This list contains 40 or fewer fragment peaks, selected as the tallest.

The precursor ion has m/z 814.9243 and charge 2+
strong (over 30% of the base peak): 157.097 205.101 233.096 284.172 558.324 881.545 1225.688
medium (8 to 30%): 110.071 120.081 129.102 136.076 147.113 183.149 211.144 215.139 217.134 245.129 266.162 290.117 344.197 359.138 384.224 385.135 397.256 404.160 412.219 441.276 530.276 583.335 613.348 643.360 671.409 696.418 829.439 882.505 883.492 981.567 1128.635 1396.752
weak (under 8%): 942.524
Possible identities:
* TMGNPFVWIWLHK 0.99
Elemental formula: C80H113N19O16S
Intensity explained: 54%
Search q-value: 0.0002
Order not shown by the fragments: T1-M2
Peak labels: a2 205.101 | y9 1225.688 | b2 233.096 | y2 284.172 | y6 882.505 | y4 583.335 | y7 981.567 | int. PF 245.129 | b3 290.117 | y5 696.418 | int. PF-CO 217.134 | y9++ 613.348 | int. PFV 344.197 | y3 397.256 | int. PFVWIW 829.439 | H immonium 110.071 | b4 404.160 | y2-H2O 266.162 | F immonium 120.081 | int. PFVW 530.276 | int. PFVWI 643.360 | y8 1128.635 | y1-H2O 129.102 | y11 1396.752 | y1 147.113

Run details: enzyme=trypsin. Measured on Orbitrap Exploris 480 (HCD).